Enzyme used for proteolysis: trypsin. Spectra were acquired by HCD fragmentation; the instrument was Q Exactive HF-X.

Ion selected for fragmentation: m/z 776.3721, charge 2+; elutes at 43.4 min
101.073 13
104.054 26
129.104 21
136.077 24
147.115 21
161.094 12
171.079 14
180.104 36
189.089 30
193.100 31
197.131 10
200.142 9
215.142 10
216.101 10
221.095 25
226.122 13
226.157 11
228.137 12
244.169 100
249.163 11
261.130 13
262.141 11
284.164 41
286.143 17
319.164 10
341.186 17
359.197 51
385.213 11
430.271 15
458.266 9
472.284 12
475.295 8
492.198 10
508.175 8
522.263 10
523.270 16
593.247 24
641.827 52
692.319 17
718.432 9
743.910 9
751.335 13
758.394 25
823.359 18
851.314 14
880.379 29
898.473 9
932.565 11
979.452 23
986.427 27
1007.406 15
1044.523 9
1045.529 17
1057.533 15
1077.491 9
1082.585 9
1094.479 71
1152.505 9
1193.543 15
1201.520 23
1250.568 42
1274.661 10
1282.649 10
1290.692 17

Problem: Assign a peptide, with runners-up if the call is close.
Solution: STLGVDVENDYDPK
Conf.: 99%

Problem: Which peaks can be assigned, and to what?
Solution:
147.115: y1
244.169: y2
522.263: y4
751.335: y6
880.379: y7
979.452: y8
1094.479: y9
1250.568: y11
189.089: b2
359.197: b4
458.266: b5
1193.543: b11
129.104: y1-H2O
226.157: y2-H2O
171.079: b2-H2O
284.164: b3-H2O
341.186: b4-H2O
161.094: a2
430.271: a5
197.131: internal-TL-H2O
215.142: internal-TL
385.213: internal-LGVD
508.175: internal-NDYD
136.077: imm Y

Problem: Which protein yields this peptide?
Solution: DNA topoisomerase 1 (topA, A0AB35G0T6, Leuconostoc gelidum), residues 63 to 76; it is shared, with other genes numbering 1.

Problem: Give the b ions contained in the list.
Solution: b2, b4, b5 and b11.